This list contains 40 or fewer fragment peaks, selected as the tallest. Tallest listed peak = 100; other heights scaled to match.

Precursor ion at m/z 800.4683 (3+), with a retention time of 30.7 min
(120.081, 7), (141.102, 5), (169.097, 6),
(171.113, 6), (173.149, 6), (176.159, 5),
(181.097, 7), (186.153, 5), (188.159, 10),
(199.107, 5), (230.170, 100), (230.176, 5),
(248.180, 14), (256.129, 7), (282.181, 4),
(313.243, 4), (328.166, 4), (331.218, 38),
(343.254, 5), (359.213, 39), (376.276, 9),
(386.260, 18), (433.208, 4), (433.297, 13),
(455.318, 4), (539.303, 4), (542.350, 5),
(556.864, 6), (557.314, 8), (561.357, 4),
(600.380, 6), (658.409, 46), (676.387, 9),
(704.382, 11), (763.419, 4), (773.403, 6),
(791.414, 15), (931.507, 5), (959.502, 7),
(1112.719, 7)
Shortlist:
  (+229.16)-EPTFSPALQSPK(+229.16)PQGK(+229.16) (confidence 99%)
Calculated monoisotopic mass: 2398.3829 Da; Mass error: +0.1 ppm; From protein: EMAP like 1 (Eml1, A0A8I6AD94); Protein's organism: Rattus norvegicus; Observed mass: 2398.383 Da; Residues whose order the peaks leave open: P2-T3, P6-A7, L8-Q9, P11-K12
Interpreted peaks:
- 230.170: cleaved tag
- 658.409: y4
- 359.213: b1
- 331.218: a1
- 791.414: b5
- 433.297: y2
- 704.382: b4
- 376.276: y1
- 676.387: a4
- 557.314: b3
- 256.129: internal SPA
- 1112.719: y6
- 181.097: internal PT-H2O
- 959.502: b7
- 120.081: F immonium
- 773.403: b5-H2O
- 556.864: y6^2
- 171.113: internal PT-CO
- 169.097: internal PA
- 600.380: y7^2
- 199.107: internal PT
- 542.350: internal SPK(+229.16)
- 141.102: internal PA-CO
- 931.507: a7
- 561.357: y3
- 433.208: internal PTFS
- 763.419: a5
- 455.318: internal PK(+229.16)
- 539.303: b3-H2O
- 282.181: internal PAL

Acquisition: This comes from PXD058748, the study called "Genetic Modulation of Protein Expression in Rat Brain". Biological source: Rattus norvegicus. Recorded for this sample: material: whole brain. Cleaved with trypsin. Tandem mass spectra were obtained on Orbitrap Fusion by means of HCD fragmentation.